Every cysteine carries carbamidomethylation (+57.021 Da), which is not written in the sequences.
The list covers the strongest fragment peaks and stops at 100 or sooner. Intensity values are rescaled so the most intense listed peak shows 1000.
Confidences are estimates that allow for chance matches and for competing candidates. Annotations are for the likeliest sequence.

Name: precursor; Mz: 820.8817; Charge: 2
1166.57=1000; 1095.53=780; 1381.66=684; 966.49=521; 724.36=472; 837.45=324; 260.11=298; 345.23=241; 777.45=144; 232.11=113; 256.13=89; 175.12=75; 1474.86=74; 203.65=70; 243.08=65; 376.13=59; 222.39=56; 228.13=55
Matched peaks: {"y1": 175.12, "y3": 345.23, "y6": 724.36, "y7": 837.45, "y8": 966.49, "y9": 1095.53, "y10": 1166.57, "y12": 1381.66, "b2": 260.11, "a2": 232.11}
Matches:
1. VCSQAEELYTDAVR	confident
Modifications: only the fixed ones; Molecular formula: C68H109N19O26S; Monoisotopic mass: 1639.7512 Da; Mass error: -1.4 ppm; Share of listed intensity explained: 88%; Bonds covered: 8 of 13; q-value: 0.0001; From protein: Programmed cell death 6-interacting protein (LOC113493341, A0A7E5VFQ6); Residues: 227-240; Precursor neutral mass: 1639.749 Da

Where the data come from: The study's record names Spodoptera frugiperda and Trichoplusia ni. Sample details: strain: High Five; material: cells; extract: tryptic peptides, high pH reversed-phase prefractionated; method: MaxQuant Andromeda peak list, HCD FTMS. The protein sample was treated with trypsin for digestion. Charge deconvolution was applied to those fragments whose charge was readable.